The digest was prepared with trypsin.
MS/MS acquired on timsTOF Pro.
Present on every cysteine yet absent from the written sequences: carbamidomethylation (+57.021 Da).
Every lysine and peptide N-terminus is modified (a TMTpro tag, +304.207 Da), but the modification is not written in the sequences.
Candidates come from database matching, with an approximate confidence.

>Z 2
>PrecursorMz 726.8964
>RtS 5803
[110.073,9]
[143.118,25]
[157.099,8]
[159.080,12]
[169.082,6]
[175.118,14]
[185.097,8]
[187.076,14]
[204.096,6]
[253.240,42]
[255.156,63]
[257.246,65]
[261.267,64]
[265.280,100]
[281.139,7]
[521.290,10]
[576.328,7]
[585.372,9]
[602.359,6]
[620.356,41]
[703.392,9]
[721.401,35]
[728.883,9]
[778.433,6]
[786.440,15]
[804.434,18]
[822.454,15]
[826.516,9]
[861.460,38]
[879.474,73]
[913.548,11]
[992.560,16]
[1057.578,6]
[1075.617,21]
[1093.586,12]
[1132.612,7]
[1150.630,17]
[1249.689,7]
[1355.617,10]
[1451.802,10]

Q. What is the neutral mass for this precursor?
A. 1451.778 Da = 2 × (m/z − 1.00728).

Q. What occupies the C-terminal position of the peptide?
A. Asparagine (N)

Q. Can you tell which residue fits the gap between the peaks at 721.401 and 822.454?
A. The residue mass of threonine (T) is 101.048, which matches the gap of 101.053.

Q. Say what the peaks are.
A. 879.474 -> b6, 620.356 -> b3, 861.460 -> b6-H2O, 721.401 -> b4, 804.434 -> b5-H2O, 1150.630 -> b9, 992.560 -> b7, 822.454 -> b5, 1093.586 -> b8, 521.290 -> b2, 703.392 -> b4-H2O, 1132.612 -> b9-H2O, 1249.689 -> b10, 204.096 -> y2

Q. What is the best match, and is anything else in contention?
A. DTVTTGLTGVAN [0.99]

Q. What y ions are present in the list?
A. y2.

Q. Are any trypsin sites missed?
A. No missed sites.

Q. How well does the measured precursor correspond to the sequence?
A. Theory gives m/z 726.8969; the error is then -0.7 ppm.